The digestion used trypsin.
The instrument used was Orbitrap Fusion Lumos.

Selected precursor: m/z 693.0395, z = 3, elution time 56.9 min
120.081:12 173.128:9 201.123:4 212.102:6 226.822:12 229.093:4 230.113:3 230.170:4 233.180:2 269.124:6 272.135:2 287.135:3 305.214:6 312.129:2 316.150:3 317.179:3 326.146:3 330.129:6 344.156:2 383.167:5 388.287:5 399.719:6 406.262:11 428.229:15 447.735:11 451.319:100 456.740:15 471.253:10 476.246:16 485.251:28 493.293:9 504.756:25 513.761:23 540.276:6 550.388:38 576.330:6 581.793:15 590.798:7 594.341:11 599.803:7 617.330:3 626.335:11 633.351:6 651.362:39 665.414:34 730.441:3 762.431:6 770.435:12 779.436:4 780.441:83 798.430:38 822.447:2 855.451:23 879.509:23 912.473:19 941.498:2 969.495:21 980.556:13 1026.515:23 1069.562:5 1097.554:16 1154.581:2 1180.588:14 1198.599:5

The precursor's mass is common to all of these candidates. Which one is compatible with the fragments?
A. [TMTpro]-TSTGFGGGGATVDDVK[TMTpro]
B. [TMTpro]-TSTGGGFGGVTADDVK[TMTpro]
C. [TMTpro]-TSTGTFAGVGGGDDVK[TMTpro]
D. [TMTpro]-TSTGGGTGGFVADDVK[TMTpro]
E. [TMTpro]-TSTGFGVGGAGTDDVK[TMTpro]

Result: A, [TMTpro]-TSTGFGGGGATVDDVK[TMTpro]. Matched b and y ions per candidate: 17 for A, 11 for B, 8 for C, 8 for D and 10 for E.

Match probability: 99%
Peak annotations:
451.319 y1
780.441 y4
651.362 b4
798.430 b5
550.388 y2
665.414 y3
1026.515 b9
855.451 b6
879.509 y5
969.495 b8
912.473 b7
1097.554 b10
1180.588 b11-H2O
980.556 y6
120.081 Imm-F
770.435 a5
406.262 b1
594.341 b3
493.293 b2
173.128 TV-CO internal
305.214 tag ion
762.431 y4-H2O
576.330 b3-H2O
633.351 b4-H2O
212.102 GAT-H2O internal
330.129 VDD internal
1069.562 a10
1198.599 b11
201.123 TV internal
229.093 GGGG internal
316.150 TVD internal
230.113 GAT internal
287.135 GGAT internal
941.498 a8